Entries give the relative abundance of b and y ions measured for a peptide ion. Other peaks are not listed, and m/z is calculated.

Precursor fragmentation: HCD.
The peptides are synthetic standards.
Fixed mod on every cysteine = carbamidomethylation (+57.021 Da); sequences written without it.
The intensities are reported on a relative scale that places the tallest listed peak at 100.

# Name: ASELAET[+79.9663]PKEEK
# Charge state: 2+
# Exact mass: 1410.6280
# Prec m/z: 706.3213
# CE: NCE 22
147.11,18 <y1>
276.16,63 <y2>
288.12,36 <b3>
401.20,42 <b4>
405.20,18 <y3>
472.24,33 <b5>
562.77,35 <y9^2>
601.28,21 <b6>
627.29,41 <y10^2>
630.35,94 <y5>
670.80,18 <y11^2>
782.30,22 <b7>
811.36,53 <y6>
940.40,50 <y7>
1007.44,21 <b9>
1011.44,100 <y8>
1124.52,23 <y9>
1136.49,68 <b10>
1265.53,22 <b11>

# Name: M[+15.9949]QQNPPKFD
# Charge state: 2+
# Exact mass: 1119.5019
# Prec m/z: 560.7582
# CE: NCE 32
134.04,2 <y1>
276.10,21 <b2>
281.11,15 <y2>
302.16,2 <y5^2>
404.16,14 <b3>
409.21,7 <y3>
494.24,1 <b8^2>
506.26,20 <y4>
518.20,19 <b4>
603.31,100 <y5>
615.26,5 <b5>
712.31,2 <b6>
717.36,13 <y6>
845.42,3 <y7>
973.47,1 <y8>

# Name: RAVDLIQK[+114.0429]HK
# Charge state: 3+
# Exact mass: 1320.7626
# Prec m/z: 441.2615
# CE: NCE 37
147.11,3 <y1>
228.15,3 <b2>
284.17,17 <y2>
327.21,6 <b3>
442.24,100 <b4>
526.31,8 <y3>
555.32,41 <b5>
654.37,6 <y4>
668.41,6 <b6>
767.45,3 <y5>
796.47,3 <b7>

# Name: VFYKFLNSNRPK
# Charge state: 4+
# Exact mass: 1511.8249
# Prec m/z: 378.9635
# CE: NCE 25
147.11,34 <y1>
244.17,11 <y2>
247.14,11 <b2>
301.17,10 <y5^2>
358.20,14 <y6^2>
368.55,3 <y9^3>
400.27,8 <y3>
414.74,15 <y7^2>
422.90,52 <y10^3>
471.93,100 <y11^3>
488.27,50 <y8^2>
514.31,15 <y4>
552.32,81 <y9^2>
601.34,30 <y5>
633.85,52 <y10^2>
715.38,25 <y6>
828.47,10 <y7>
975.54,12 <y8>

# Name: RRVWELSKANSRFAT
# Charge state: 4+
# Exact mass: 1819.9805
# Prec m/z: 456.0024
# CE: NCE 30
120.07,50 <y1>
364.20,29 <b5^2>
376.22,50 <b9^3>
414.24,7 <b10^3>
420.75,21 <b6^2>
447.74,14 <y8^2>
464.26,57 <b7^2>
494.27,7 <y4>
495.28,36 <b12^3>
528.31,100 <b8^2>
544.30,21 <b13^3>
547.80,7 <y10^2>
563.83,21 <b9^2>
567.98,64 <b14^3>
581.30,50 <y5>
612.32,7 <y11^2>
695.35,57 <y6>
766.38,29 <y7>

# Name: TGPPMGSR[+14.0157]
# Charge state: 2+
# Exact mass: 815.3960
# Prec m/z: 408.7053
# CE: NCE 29
159.08,5 <b2>
189.13,4 <y1>
256.13,3 <b3>
281.14,31 <y5^2>
329.67,100 <y6^2>
333.19,7 <y3>
358.18,1 <y7^2>
464.23,12 <y4>
561.28,90 <y5>
658.33,11 <y6>
715.36,3 <y7>

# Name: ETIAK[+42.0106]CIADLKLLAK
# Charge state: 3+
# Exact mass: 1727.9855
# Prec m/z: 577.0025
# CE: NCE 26
147.11,3 <y1>
218.15,3 <y2>
231.10,5 <b2>
343.25,6 <y6^2>
400.77,5 <y7^2>
436.28,6 <y8^2>
444.32,2 <y4>
492.83,5 <y9^2>
572.41,1 <y5>
572.84,51 <y10^2>
657.89,65 <y11^2>
685.50,3 <y6>
693.41,100 <y12^2>
749.95,37 <y13^2>
800.52,7 <y7>
871.56,10 <y8>
984.65,4 <y9>
1144.68,7 <y10>